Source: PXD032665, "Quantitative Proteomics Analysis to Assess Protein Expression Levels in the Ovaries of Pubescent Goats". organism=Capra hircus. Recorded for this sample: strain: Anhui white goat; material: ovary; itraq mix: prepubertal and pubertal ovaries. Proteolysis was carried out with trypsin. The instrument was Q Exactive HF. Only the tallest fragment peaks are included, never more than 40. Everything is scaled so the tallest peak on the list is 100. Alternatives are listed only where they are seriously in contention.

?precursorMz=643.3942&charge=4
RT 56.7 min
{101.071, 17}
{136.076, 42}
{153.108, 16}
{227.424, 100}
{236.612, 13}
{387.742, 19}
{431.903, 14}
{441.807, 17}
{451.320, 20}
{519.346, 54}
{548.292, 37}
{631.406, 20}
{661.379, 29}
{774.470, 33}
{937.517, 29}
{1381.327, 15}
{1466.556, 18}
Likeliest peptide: [+304.2054]-DQLIYLLEQLPGK[+304.2054]K[+304.2054]
Confidence: good
Runners-up: none
Monoisotopic mass: 2569.5611 Da
Intensity explained: 57%
Cleavages seen: 6 of 13
From protein: VPS33B late endosome and lysosome associated (VPS33B, A0A452EGX5)
Taxon: Capra hircus
Neutral mass: 2569.548 Da
Order not shown by the fragments: D1-Q2, L6-L10, P11-K13
Fragment annotation: 451.320 is y1, 519.346 is y4(2+), 548.292 is b2, 661.379 is b3, 774.470 is b4, 937.517 is b5, 631.406 is y6-17(2+), 101.071 is imm(Q), 136.076 is imm(Y)